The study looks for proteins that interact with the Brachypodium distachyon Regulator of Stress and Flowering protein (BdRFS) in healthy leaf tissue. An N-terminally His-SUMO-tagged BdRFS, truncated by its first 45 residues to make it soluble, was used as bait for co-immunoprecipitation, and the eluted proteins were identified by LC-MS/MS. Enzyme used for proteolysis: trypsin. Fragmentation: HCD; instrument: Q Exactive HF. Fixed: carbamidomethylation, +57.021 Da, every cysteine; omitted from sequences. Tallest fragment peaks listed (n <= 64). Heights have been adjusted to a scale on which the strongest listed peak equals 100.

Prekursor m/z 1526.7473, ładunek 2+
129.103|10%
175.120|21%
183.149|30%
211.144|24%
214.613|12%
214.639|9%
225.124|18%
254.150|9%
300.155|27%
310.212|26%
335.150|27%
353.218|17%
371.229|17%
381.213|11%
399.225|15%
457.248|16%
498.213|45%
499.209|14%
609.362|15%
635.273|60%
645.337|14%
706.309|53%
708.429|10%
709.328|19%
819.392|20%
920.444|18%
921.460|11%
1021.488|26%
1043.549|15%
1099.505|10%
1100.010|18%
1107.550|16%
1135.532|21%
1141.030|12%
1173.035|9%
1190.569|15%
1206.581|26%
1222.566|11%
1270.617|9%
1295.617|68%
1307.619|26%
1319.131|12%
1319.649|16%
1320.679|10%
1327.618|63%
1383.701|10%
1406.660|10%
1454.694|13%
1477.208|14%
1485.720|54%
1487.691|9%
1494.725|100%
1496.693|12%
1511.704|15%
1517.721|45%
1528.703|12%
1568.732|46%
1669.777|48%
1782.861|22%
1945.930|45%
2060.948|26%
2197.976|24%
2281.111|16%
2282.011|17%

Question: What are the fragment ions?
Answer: y1 +R 175.120; y2 +C 335.150; y3 +Y 498.213; y4 +H 635.273; y5 +A 706.309; y6 +L 819.392; y7 +T 920.444; y8 +T 1021.488; y9 +N 1135.532; y10 +A 1206.581; y11 +T 1307.619; y12 +F 1454.694; y13 +G 1511.704; y14 +G 1568.732; y15 +T 1669.777; y16 +L 1782.861; y17 +Y 1945.930; y18 +D 2060.948; y19++ +H 1099.505; y20++ +M(ox) 1173.035; y21++ +V 1222.566; y23++ +PI 1327.618; b3 +ELG 300.155; b4 +V 399.225; b6 +PI 609.362; b7 +V 708.429; b10 +M(ox)HD 1107.550; b11 +Y 1270.617; b12 +L 1383.701; y20-CH4SO++ 1141.030; y21-CH4SO++ 1190.569; y23-NH3++ 1319.131; b2-H2O 225.124; b4-H2O 381.213; b10-CH4SO 1043.549; a4 371.229; p-H2O++ 1517.721; int. PI-CO 183.149; int. PI 211.144; int. GVP 254.150; int. VPI 310.212; int. PIVM(ox) 457.248; y19++ iso1 1100.010

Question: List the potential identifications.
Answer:
#1 ELGVPIVM(ox)HDYLTGGFTANTTLAHYCR - 0.99

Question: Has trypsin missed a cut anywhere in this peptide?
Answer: None present.

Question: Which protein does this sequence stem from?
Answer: Ribulose bisphosphate carboxylase large chain (rbcL, B3TN59), residues 259 to 285; the same sequence is also encoded elsewhere (other genes: 3).